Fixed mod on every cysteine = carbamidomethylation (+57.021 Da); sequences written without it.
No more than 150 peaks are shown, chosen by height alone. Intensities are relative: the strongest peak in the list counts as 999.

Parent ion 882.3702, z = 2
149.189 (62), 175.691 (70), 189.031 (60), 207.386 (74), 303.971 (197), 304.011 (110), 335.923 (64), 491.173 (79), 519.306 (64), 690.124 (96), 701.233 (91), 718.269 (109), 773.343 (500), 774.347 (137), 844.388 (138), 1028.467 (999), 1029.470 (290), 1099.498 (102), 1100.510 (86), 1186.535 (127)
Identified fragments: b5+ (491.17), b8-H2O+ (718.27), y7+ (773.34), y7+ 13C (774.35), y8+ (844.39), y10+ (1028.47), y10+ 13C (1029.47), y11+ (1099.50), y11+ 13C (1100.51), y12+ (1186.54)
Proposed peptides:
1. NSSDSSSAPSAPNQDDGK: good
Modifications: none
Elemental formula: C67H106N22O34
Calculated mass: 1762.7242 Da
Error: +0.9 ppm
Matched intensity: 74%
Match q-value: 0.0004
Residues whose order the peaks leave open: N1-S5, P9-S10, P12-K18

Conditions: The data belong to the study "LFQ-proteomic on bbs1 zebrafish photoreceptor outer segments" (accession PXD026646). The sample is from Danio rerio. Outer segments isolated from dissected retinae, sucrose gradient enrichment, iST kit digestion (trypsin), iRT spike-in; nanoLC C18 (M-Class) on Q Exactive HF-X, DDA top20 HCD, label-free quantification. Sample conditions: material: photoreceptor outer segments (retina); genotype: bbs1 knockout; time: adult, 5 months; extract: sucrose gradient enriched outer segments. The protease here was trypsin. Precursors were fragmented using HCD.